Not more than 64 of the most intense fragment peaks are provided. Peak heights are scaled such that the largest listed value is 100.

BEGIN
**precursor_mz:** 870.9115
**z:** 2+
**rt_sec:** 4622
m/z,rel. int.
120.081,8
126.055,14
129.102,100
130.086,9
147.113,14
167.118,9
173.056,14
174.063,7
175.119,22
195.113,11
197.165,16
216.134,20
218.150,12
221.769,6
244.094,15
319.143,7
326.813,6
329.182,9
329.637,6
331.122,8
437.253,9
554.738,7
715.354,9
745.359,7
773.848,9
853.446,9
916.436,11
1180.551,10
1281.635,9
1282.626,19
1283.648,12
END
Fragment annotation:
| m/z | ion |
|---|---|
| 175.119 | y1 +R |
| 715.354 | y9 |
| 773.848 | y18^2+ |
| 195.113 | b2 +PP |
| 745.359 | b8 |
| 1180.551 | b13 |
| 167.118 | a2 |
Best match: PPPPGDSPGHSPGGGASGGR
Estimated probability: 85%
Formula: C72H109N25O26
Calculated monoisotopic mass: 1739.7976 Da
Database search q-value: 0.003
Species: Chlamydomonas reinhardtii
Measured neutral mass: 1739.808 Da
Stretches of unproven order: P3-P8, G9-S11, P12-G13, G14-G19

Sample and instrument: organism=Chlamydomonas reinhardtii. The sample: strain: M32; genotype: wild type; material: isolated cilia. The proteins had been digested by trypsin. Tandem mass spectra were obtained on Q Exactive HF by means of HCD fragmentation.